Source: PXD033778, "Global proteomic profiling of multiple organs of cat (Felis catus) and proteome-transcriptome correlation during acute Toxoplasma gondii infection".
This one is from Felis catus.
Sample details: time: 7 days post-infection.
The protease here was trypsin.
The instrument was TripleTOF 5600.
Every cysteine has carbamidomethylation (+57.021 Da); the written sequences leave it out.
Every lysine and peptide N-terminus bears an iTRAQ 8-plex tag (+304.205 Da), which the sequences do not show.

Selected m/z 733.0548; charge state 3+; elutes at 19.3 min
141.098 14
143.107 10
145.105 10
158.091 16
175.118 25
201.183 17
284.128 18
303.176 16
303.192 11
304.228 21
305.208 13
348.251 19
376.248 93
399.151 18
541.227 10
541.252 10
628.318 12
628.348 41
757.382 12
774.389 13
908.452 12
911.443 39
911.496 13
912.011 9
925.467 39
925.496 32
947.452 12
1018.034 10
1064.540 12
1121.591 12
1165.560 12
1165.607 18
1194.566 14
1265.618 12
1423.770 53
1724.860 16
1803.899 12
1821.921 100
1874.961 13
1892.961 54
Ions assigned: {"1821.921": "y18", "376.248": "b1", "1423.770": "y14", "628.348": "y6", "925.467": "y9", "911.443": "y18^2+", "175.118": "y1", "348.251": "a1", "1165.607": "y11-NH3", "399.151": "PGED internal", "1724.860": "y17", "303.176": "y3", "158.091": "y1-NH3", "774.389": "b5", "1803.899": "y18-H2O", "908.452": "y9-NH3", "757.382": "y7", "1064.540": "y10-NH3", "541.227": "PGEDAA internal"}
Proposed peptide: APGEDAAVTRPAEPVEGAR (90%)
Theoretical neutral mass: 2196.1442 Da | Explained intensity: 63% | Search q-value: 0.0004 | Residues whose order the peaks leave open: G3-D5, A6-R10, P11-A12, P14-E16, G17-A18